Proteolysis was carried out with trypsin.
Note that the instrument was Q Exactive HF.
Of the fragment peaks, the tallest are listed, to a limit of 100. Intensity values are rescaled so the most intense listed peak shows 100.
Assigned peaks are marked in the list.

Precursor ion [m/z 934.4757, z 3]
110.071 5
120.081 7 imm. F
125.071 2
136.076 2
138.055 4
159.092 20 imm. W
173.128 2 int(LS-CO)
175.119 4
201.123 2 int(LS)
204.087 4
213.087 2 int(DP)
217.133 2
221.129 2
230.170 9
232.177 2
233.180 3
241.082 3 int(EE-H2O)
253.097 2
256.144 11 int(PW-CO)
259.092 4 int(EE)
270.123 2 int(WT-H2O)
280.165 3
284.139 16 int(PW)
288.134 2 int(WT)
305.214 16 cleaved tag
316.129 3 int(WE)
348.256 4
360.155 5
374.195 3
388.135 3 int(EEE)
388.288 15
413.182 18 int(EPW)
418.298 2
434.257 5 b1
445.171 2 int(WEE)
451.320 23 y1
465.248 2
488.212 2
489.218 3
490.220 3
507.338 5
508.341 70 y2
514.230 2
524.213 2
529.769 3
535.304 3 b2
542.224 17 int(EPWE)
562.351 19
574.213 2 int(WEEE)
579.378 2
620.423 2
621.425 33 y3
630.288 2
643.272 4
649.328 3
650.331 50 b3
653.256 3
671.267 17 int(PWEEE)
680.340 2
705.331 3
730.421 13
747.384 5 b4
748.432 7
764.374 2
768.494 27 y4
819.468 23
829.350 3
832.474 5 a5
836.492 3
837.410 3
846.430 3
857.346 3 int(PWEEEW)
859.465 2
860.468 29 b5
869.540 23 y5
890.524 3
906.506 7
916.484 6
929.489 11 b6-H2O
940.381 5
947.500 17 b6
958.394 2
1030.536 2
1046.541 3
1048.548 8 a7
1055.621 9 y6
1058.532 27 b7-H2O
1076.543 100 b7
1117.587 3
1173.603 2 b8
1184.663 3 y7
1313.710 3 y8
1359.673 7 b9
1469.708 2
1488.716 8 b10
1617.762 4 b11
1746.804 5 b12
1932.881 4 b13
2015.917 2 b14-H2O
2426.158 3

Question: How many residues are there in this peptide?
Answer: 18 residues.

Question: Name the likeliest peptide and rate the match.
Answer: (tmtpro)-ETDPLSEPWEEEWTFLGK(tmtpro)
Posterior probability: 99%

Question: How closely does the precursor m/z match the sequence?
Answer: Taking 934.4770 as the calculated m/z, the error equals -1.4 ppm.

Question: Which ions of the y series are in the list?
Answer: y1, y2, y3, y4, y5, y6, y7 and y8.